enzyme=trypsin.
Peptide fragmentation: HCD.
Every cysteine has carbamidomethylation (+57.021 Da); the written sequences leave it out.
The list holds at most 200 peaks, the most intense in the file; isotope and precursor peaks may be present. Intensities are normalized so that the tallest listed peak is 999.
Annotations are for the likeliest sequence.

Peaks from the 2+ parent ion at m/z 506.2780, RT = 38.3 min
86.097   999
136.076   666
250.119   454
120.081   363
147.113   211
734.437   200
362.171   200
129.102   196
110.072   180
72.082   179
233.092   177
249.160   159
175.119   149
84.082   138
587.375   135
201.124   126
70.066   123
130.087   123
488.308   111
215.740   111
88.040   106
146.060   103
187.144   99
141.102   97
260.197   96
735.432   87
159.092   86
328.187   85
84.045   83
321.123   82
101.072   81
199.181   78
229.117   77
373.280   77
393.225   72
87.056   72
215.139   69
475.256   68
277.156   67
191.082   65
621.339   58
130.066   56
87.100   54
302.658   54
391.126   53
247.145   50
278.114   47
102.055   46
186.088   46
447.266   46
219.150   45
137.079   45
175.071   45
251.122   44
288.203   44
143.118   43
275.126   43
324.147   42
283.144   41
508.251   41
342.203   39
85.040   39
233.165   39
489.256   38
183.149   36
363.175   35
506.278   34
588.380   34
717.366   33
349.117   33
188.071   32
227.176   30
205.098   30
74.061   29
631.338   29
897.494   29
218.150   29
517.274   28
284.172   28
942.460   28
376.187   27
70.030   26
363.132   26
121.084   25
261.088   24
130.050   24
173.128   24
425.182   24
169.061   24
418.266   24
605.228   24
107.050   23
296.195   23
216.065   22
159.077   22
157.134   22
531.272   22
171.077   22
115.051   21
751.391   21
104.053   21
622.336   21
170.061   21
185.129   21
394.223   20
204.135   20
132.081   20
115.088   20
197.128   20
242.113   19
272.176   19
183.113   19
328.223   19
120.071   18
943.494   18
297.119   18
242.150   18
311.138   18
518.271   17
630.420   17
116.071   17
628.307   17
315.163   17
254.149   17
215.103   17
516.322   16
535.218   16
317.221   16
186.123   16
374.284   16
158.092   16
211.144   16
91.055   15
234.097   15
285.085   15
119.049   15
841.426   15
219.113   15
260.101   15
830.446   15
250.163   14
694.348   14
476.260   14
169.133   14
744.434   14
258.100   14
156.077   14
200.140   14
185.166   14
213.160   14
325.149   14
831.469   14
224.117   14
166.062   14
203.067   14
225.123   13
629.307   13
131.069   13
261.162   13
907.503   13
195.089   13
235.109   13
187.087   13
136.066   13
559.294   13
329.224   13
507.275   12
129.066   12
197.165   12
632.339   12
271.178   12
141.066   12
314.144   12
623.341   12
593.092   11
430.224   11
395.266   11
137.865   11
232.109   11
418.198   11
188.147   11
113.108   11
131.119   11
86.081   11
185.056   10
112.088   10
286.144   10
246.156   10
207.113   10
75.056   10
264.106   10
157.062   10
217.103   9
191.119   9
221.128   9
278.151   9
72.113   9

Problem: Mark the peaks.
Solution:
ion	m/z
immonium L/I	86.097
immonium Y	136.076
a2	250.119
immonium F	120.081
y1	147.113
y6	734.437
internal FVD	362.171
y1-H2O	129.102
immonium V	72.082
immonium K-NH3	84.082
y5	587.375
internal DL-CO	201.124
y1-NH3	130.087
y4	488.308
immonium D	88.040
y2	260.197
internal VDL	328.187
internal LL-CO	199.181
internal DL	229.117
y3	373.280
a1	87.056
internal FVDL	475.256
immonium L/I isotope	87.100
internal FV	247.145
b2	278.114
internal FV-CO	219.150
immonium Y isotope	137.079
a2 isotope	251.122
internal YF-CO	283.144
internal DLL	342.203
internal FVD isotope	363.175
precursor 2+	506.278
y5 isotope	588.380
internal LL	227.176
immonium F isotope	121.084
b2-NH3	261.088
b3	425.182
internal YF	311.138
internal VD	215.103
y3 isotope	374.284
b2-H2O	260.101
internal FVDL isotope	476.260

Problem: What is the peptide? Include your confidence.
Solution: NYFVDLLK (99%)